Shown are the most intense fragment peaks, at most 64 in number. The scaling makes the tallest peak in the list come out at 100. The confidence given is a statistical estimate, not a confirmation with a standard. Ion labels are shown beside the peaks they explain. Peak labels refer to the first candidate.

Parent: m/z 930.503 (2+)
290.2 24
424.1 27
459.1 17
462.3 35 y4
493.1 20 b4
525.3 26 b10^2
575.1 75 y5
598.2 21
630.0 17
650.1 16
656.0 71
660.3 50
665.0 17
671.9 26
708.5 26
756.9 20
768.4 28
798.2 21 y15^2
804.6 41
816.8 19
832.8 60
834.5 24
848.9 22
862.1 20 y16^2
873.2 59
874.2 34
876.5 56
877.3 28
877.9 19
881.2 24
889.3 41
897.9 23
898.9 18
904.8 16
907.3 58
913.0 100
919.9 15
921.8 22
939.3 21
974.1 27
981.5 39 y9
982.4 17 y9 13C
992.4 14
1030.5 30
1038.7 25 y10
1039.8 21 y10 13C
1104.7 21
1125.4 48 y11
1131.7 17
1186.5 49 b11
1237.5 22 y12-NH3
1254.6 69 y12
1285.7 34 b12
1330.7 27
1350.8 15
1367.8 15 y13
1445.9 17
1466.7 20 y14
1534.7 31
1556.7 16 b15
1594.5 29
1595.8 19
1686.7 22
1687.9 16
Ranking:
1. HQQVIESGGLHVIASER [almost certain]
Modified residues: none; Theoretical neutral mass: 1858.9650 Da; Explained intensity: 30%; Backbone bonds with an ion: 13 of 16; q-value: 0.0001

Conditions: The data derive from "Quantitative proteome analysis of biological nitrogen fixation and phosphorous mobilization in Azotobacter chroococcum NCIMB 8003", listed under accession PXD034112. Conditions of this sample: organism: Azotobacter chroococcum; strain: NCIMB 8003; material: cells. Digested with trypsin. Fragmentation: CID; instrument: Orbitrap Fusion. Expect fragment mass errors of up to 0.5 m/z.